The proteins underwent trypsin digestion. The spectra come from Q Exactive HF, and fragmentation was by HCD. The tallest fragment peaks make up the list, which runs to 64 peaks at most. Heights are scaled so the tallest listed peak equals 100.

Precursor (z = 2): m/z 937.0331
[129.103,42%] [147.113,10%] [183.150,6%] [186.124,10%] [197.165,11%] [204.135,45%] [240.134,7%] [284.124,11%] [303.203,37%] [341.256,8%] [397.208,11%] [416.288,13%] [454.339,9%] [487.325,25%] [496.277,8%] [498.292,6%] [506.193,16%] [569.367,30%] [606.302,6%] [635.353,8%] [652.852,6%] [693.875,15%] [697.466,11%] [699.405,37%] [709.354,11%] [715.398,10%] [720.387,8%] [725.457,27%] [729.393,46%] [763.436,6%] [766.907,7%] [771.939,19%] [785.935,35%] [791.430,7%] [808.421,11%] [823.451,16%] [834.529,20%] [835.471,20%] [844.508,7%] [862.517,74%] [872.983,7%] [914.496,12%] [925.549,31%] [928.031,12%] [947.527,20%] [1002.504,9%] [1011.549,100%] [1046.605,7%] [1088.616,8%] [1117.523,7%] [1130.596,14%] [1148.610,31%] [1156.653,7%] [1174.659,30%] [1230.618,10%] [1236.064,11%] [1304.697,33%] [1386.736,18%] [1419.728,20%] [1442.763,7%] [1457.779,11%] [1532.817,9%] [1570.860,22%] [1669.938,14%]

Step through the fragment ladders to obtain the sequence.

From precursor m/z 937.0331 and charge 2+, the neutral mass comes to 1872.052 Da.

y series, C-terminal residue first, counted from water plus a proton (19.018):
y1 147.113: +128.095 = K
y2 204.135: +57.022 = G
y3 303.203: +99.068 = V
y4 416.288: +113.085 = L/I
y5 487.325: +71.037 = A
y7 699.405: +212.080 = a gap (could be D + P, in either order)
y9 914.496: +215.091 = a gap (could be N + T, or Q + S, in either order)
y10 1011.549: +97.053 = P
y11 1148.610: +137.061 = H
y? 1304.697: +156.087 = a gap (could be R, or G + V, in either order)
y? 1419.728: +115.031 = D
y? 1532.817: +113.089 = L/I
Delta (MH+ - last y): 340.24 = a gap that this step does not resolve

The b series is read from the N-terminus and starts from a proton (1.007):
b? 341.256: +340.249 = a gap that this step does not resolve
b? 454.339: +113.083 = L/I
b? 569.367: +115.028 = D
b? 725.457: +156.090 = a gap (could be R, or G + V, in either order)
b? 862.517: +137.060 = H
b? 1046.605: +184.088 = a gap (could be P + S, in either order)
b? 1174.659: +128.054 = Q
b? 1386.736: +212.077 = a gap (could be D + P, in either order)
b? 1457.779: +71.043 = A
b? 1570.860: +113.081 = L/I
b? 1669.938: +99.078 = V
Subtract the last b ion from the whole peptide (MH+, less water): 185.11 = a gap (could be G + K, in either order)

Joining the ladders at b 1046.605 and y 914.496: 87.03 = S

Together the steps give [gap 340.249]LD[gap 156.090]HPSQ[gap 212.077]ALVGK, with each open stretch written as its mass. Mass does not tell L from I, so L stands for either.

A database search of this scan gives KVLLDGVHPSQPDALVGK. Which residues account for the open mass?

KVL accounts for the 340.249 gap (calc. 340.247).
GV accounts for the 156.090 gap (calc. 156.090).
PD accounts for the 212.077 gap (calc. 212.080).
Total: 1872.047 Da calculated, 1872.052 Da from the precursor.

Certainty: almost certain
Annotated peaks: 1011.55 -> y10, 862.52 -> b8, 729.39 -> b14++, 204.14 -> y2, 129.10 -> y1-H2O, 699.41 -> y7, 303.20 -> y3, 785.94 -> b15++, 1304.70 -> y13, 1148.61 -> y11, 1174.66 -> b11, 569.37 -> b5, 725.46 -> b7, 487.33 -> y5, 1570.86 -> b15, 1419.73 -> y14, 835.47 -> b16++, 1386.74 -> b13, 823.45 -> y16++, 693.88 -> b13++, 1669.94 -> b16, 1130.60 -> y11-H2O, 416.29 -> y4, 914.50 -> y9, 928.03 -> prec-H2O++, 284.12 -> int PDA, 697.47 -> a7, 1457.78 -> b14, 397.21 -> int PDAL, 147.11 -> y1, 186.12 -> y2-H2O, 454.34 -> b4, 1532.82 -> y15, 496.28 -> int PDALV, 341.26 -> b3, 720.39 -> b14-H2O++, 844.51 -> b8-H2O, 872.98 -> y17++, 1156.65 -> b11-H2O, 1046.61 -> b10, 766.91 -> y15++, 652.85 -> y13++